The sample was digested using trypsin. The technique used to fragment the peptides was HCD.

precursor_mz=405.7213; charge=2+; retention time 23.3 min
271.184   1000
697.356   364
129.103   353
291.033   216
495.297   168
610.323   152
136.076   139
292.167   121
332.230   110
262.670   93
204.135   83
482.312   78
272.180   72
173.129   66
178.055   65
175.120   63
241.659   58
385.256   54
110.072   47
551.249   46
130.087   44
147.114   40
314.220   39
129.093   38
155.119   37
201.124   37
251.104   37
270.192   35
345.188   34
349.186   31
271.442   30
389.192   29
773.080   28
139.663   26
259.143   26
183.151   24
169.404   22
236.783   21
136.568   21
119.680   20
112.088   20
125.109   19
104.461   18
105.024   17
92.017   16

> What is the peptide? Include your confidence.
LSDYKGK
Probability correct: 0.99

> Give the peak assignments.
y1-H2O+: 129.103
y1-NH3+: 130.087
Imm-Y: 136.076
y1+: 147.114
a2+: 173.129
b2+: 201.124
y2+: 204.135
y3-H2O+: 314.220
y3+: 332.230
y6++: 349.186
y4+: 495.297
y5+: 610.323
y6+: 697.356

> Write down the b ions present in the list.
b2.

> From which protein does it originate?
Peroxiredoxin-1 (PRDX1, Q06830), residues 31 to 37 (shared; other genes: 1).

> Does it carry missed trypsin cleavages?
1, on the C-terminal side of K5.

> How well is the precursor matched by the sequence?
Since the calculated m/z is 405.7214, the error works out to -0.3 ppm.